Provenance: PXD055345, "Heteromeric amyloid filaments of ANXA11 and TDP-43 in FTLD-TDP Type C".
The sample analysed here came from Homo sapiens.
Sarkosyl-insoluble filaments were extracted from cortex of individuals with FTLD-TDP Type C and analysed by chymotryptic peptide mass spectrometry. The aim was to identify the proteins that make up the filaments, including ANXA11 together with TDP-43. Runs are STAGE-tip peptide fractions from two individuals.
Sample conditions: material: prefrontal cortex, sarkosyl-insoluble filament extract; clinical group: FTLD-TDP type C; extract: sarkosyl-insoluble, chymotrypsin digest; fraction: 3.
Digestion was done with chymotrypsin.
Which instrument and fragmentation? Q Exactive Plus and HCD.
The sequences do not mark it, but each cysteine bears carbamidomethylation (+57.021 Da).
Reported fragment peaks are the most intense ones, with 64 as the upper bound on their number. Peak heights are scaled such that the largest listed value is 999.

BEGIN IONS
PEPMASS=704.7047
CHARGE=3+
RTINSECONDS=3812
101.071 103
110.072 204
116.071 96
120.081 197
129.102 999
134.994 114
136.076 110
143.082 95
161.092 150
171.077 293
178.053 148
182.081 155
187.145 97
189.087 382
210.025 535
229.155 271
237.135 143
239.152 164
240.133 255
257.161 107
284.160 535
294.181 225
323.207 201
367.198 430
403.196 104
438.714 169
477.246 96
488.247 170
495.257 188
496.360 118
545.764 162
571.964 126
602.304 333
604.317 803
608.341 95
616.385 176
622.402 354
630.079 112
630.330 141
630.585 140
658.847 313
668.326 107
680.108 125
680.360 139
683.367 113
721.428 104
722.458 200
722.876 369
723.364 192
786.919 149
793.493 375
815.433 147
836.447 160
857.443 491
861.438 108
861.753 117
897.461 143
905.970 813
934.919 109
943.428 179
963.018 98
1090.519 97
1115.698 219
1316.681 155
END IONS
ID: STLPPETKDHAVDLIQKGY (almost certain)
PTMs: none | Monoisotopic mass: 2111.0899 Da | Matched intensity: 37% | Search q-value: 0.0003 | Observed mass: 2111.092 Da
Assigned peaks: imm(Q) = 101.071, imm(H) = 110.072, imm(Y) = 136.076, a(2) = 161.092, b(2)-H2O = 171.077, y(1) = 182.081, b(2) = 189.087, b(3)-H2O = 284.160, y(3) = 367.198, y(4)-H2O = 477.246, y(4) = 495.257, y(16)^3+ = 604.317, y(5) = 608.341, int. PPETKD = 668.326, y(6) = 721.428, y(7) = 836.447, y(15)^2+ = 857.443, y(16)-NH3^2+ = 897.461, y(16)^2+ = 905.970